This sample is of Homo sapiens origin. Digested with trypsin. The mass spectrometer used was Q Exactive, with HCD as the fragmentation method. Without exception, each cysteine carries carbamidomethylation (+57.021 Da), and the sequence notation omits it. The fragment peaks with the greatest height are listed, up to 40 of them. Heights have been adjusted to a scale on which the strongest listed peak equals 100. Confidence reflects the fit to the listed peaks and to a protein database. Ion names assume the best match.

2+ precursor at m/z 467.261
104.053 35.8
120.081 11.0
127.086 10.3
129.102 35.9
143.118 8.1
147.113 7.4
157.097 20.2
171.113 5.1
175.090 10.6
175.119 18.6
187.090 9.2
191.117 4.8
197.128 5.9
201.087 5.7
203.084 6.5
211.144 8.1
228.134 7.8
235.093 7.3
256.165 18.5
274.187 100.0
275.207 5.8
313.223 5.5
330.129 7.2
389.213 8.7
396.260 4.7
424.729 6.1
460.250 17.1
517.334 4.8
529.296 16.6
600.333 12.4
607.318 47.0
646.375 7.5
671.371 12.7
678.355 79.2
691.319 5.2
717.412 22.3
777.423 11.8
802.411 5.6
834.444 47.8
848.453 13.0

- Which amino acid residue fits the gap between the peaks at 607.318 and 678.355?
  The residue mass of alanine (A) is 71.037, which matches the gap of 71.037.

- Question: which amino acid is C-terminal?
  Arginine, written R.

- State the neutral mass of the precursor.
  Neutral mass: 932.507 Da; formula: (m/z − 1.00728) × 2.

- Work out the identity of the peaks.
  y1 175.12; y2 274.19; y3 389.21; y4 460.25; y5 607.32; y6 678.36; y7 777.42; y8 834.44; b2 157.10; b3 256.17; a2 129.10; internal-VA-CO 143.12; internal-VA 171.11; internal-GVA 228.13; F immonium 120.08

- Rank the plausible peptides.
  VGVAFADVR
Estimated probability: 99%

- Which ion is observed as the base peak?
  The signal at m/z 274.187 is annotated y2: the last 2 residues (VR), charge 1+.

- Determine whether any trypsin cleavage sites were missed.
  No site was missed.